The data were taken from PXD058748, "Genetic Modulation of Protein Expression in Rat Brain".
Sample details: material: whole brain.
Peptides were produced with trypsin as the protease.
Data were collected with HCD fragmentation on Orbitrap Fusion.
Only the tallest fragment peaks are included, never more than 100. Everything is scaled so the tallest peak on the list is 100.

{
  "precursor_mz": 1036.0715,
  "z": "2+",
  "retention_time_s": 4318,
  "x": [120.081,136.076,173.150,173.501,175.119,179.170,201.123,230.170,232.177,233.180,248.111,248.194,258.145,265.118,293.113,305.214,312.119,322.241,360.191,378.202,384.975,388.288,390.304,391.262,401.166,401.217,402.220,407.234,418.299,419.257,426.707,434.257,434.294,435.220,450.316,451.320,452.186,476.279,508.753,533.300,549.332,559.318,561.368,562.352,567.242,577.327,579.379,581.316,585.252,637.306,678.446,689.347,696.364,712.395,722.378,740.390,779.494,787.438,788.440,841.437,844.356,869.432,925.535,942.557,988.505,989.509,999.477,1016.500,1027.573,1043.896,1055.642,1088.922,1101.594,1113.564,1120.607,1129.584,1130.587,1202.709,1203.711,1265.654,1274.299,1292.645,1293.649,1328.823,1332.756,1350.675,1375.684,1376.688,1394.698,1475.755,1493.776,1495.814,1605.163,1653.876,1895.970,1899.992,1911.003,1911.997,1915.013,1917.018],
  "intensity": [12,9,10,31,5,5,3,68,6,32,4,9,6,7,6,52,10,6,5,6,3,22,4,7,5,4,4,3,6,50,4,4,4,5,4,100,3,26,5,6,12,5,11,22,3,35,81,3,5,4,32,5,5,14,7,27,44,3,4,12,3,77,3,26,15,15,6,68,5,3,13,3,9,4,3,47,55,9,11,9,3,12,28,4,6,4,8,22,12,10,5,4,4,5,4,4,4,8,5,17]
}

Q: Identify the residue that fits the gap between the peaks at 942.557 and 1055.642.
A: A difference of 113.085 is observed; it matches leucine or isoleucine (L/I), residue mass 113.084.

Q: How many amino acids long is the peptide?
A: It has 12 residues.

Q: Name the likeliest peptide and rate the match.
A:
* (+304.21)-NGTYEFLYTVQK(+304.21) [99%]

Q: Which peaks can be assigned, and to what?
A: 451.320: y1, 579.379: y2, 678.446: y3, 779.494: y4, 942.557: y5, 1055.642: y6, 1202.709: y7, 419.257: b1, 476.279: b2, 577.327: b3, 740.390: b4, 869.432: b5, 1016.500: b6, 1129.584: b7, 1292.645: b8, 434.294: y1-NH3, 561.368: y2-H2O, 562.352: y2-NH3, 925.535: y5-NH3, 559.318: b3-H2O, 722.378: b4-H2O, 999.477: b6-NH3, 1375.684: b9-H2O, 391.262: a1, 549.332: a3, 712.395: a4, 841.437: a5, 988.505: a6, 1101.594: a7, 201.123: internal-TV, 265.118: internal-TY, 293.113: internal-YE, 360.191: internal-LYT-H2O, 378.202: internal-LYT, 120.081: imm. F, 136.076: imm. Y, 305.214: cleaved tag, 989.509: a6 M+1, 1130.587: b7 M+1, 1203.711: y7 M+1

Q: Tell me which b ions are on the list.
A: b1, b2, b3, b4, b5, b6, b7 and b8.

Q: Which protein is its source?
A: Tripartite motif-containing protein 2 (Trim2, D3ZQG6), residues 386 to 397.

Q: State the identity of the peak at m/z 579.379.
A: mz=579.379; ion=y2; description=the last 2 residues (QK), charge 1+